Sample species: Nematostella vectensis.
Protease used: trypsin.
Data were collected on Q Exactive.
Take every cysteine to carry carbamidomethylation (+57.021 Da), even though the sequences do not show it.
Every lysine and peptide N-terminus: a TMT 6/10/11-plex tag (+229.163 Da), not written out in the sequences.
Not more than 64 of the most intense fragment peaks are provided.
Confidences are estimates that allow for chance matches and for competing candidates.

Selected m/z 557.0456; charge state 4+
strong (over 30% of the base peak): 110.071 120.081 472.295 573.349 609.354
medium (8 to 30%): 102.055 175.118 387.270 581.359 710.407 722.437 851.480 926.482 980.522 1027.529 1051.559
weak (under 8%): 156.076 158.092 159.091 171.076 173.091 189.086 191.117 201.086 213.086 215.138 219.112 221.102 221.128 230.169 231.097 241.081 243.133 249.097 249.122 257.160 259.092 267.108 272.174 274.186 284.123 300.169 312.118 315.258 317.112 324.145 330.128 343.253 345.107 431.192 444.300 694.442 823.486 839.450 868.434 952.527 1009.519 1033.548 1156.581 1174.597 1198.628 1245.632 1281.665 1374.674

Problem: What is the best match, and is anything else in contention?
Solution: LEHIEEAFTSEHWLVR
Conf.: 99%

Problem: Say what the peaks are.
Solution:
| m/z | ion |
|---|---|
| 110.071 | imm(H) |
| 609.354 | b3 |
| 472.295 | b2 |
| 120.081 | imm(F) |
| 573.349 | y4 |
| 1051.559 | b7 |
| 980.522 | b6 |
| 710.407 | y5 |
| 581.359 | a3 |
| 175.118 | y1 |
| 387.270 | y3 |
| 1027.529 | y8 |
| 851.480 | b5 |
| 926.482 | y7 |
| 102.055 | imm(E) |
| 722.437 | b4 |
| 343.253 | b1 |
| 159.091 | imm(W) |
| 274.186 | y2 |
| 259.092 | internal EE |
| 1174.597 | y9 |
| 330.128 | internal EEA |
| 230.169 | cleaved tag |
| 839.450 | y6 |
| 312.118 | internal EEA-H2O |
| 215.138 | internal IE-CO |
| 444.300 | a2 |
| 231.097 | internal EE-CO |
| 243.133 | internal IE |
| 241.081 | internal EE-H2O |
| 191.117 | internal AF-CO |
| 1245.632 | y10 |
| 257.160 | y2-NH3 |
| 201.086 | internal EA |
| 1198.628 | b8 |
| 1281.665 | b9-H2O |
| 694.442 | a4 |
| 219.112 | internal AF |
| 1033.548 | b7-H2O |
| 300.169 | internal WL |
| 315.258 | a1 |
| 868.434 | y14-H2O++ |
| 267.108 | internal EH |
| 324.145 | internal HW |
| 1009.519 | y8-H2O |
| 158.092 | y1-NH3 |
| 221.128 | internal FT-CO |
| 952.527 | a6 |
| 272.174 | internal WL-CO |
| 171.076 | internal TS-H2O |
| 173.091 | internal EA-CO |
| 249.122 | internal FT |
| 1156.581 | y9-H2O |
| 823.486 | a5 |
| 249.097 | internal EH-H2O |
| 189.086 | internal TS |
| 1374.674 | y11 |

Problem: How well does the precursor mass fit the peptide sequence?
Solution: +2.4 ppm, based on a calculated m/z of 557.0443.